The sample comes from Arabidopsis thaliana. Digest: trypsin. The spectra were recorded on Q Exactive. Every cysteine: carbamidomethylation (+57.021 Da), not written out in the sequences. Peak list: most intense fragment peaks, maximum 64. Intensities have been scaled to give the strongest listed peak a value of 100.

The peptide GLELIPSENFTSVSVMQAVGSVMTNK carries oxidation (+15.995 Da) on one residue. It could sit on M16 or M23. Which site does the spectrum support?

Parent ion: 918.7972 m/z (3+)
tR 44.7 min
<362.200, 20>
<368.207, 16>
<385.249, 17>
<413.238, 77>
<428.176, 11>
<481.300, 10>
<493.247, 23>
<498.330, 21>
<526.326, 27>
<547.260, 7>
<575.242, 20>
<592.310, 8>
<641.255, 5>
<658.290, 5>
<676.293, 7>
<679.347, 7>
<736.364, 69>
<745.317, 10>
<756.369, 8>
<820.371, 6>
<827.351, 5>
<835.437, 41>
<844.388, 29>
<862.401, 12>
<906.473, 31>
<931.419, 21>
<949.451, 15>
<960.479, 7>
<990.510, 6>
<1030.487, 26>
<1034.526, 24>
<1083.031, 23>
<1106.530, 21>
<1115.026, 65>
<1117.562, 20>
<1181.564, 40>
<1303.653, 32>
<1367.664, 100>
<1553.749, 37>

Ion(s) y7 at 736.364, y8 at 835.437 and y9 at 906.473: match for M16, no match for M23. Result: site M16, GLELIPSENFTSVSVM[Oxidation]QAVGSVMTNK.

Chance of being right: 99%
Peak labels: y3 362.200, b4 413.238, PSEN internal 428.176, y4 493.247, a5 498.330, b5 526.326, PSENF internal 575.242, y5 592.310, PSENFT internal 676.293, y6 679.347, y7 736.364, y8 835.437, y9 906.473, y18-H2O^2 949.451, y10 1034.526, y21-CH4SO^2 1083.031, y21-NH3^2 1106.530, y21^2 1115.026, y11-CH4SO 1117.562, y11 1181.564, y13 1367.664, y15 1553.749